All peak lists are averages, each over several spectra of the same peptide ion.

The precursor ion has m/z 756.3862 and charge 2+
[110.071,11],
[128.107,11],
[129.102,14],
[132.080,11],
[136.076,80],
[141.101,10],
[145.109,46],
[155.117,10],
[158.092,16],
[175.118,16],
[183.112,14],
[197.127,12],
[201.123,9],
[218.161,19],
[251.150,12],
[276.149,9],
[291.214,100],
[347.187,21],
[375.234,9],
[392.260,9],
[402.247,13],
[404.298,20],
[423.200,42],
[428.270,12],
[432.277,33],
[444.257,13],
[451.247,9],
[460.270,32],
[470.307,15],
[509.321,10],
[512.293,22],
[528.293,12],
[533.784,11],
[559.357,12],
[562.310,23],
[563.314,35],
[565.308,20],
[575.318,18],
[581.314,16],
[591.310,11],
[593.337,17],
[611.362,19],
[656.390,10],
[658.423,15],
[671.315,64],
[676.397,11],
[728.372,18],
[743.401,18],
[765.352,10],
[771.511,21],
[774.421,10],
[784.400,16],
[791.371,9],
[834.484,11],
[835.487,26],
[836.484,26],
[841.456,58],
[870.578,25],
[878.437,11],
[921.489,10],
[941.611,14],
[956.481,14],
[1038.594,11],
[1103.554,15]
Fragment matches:
mz,ion
175.118,y1 +R
402.247,y3 +NL
565.308,y4 +Y
728.372,y5 +Y
841.456,y6 +L
956.481,y7 +D
1103.554,y8 +F
671.315,b4
784.400,b5 +L
158.092,y1-17
218.161,a1
528.293,a3
136.076,imm. Y
145.109,cleaved tag
Top hit: [+144.1021]-TYFDLYYNLR
Probability: 0.99
Calculated monoisotopic mass: 1510.7578 Da | Bonds covered: 7 of 9

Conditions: Sample from Plasmodium falciparum. Frag. method: HCD.